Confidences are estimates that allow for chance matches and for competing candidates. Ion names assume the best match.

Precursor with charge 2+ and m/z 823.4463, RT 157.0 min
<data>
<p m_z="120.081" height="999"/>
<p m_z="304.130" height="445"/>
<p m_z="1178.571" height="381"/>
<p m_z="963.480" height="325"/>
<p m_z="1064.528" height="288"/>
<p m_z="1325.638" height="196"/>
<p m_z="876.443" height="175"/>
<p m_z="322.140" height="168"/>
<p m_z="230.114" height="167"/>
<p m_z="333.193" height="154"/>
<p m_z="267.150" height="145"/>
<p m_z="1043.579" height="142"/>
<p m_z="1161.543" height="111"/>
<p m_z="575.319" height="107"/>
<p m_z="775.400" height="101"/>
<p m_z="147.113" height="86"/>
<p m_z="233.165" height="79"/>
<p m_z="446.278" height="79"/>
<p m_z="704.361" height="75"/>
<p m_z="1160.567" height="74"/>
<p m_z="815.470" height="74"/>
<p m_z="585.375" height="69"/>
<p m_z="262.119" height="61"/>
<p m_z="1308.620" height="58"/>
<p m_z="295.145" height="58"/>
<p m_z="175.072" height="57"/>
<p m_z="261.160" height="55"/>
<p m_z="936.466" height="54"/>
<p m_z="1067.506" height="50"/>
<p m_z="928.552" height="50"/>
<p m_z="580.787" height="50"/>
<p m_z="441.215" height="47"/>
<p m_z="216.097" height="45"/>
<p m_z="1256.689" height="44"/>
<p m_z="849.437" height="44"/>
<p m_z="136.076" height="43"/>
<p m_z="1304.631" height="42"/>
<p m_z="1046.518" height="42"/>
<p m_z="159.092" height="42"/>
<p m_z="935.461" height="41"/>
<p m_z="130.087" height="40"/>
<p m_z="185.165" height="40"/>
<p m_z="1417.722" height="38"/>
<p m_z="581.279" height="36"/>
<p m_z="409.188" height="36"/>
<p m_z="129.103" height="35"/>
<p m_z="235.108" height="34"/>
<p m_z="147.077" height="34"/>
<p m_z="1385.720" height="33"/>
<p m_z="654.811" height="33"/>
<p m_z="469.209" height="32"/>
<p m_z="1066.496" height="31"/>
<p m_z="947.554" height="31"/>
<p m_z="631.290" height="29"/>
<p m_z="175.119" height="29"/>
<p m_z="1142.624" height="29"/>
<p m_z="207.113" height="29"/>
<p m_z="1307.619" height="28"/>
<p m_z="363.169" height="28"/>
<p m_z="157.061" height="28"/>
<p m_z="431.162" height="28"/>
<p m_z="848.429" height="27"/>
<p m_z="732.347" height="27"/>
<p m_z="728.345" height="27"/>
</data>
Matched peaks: 175.119 (y(1) +R); 585.375 (y(5)); 815.470 (y(7) +TE); 928.552 (y(8) +L); 1043.579 (y(9) +D); 1256.689 (y(11) +NV); 1385.720 (y(12) +E); 261.160 (b(2) +FL); 233.165 (a(2)); 120.081 (immonium F)
Potential peptides:
#1 FLENVDLTEPIISR [85%]
Modifications: none
Formula: C74H120N18O24
Calculated monoisotopic mass: 1644.8723 Da
Cleavages seen: 7 of 13
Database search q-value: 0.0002
From protein: DNA replication licensing factor MCM2 (RCJMB04_4e20, Q5ZLZ1)
Residues: 630-643
Residues the ladder does not order: F1-L2, N4-V5, T8-E9, P10-S13

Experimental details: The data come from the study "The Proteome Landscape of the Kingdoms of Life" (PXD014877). Experimental condition: organism: Gallus gallus; fraction: high-pH fraction 7. Protease used: trypsin. Spectra were recorded on Q Exactive using HCD fragmentation.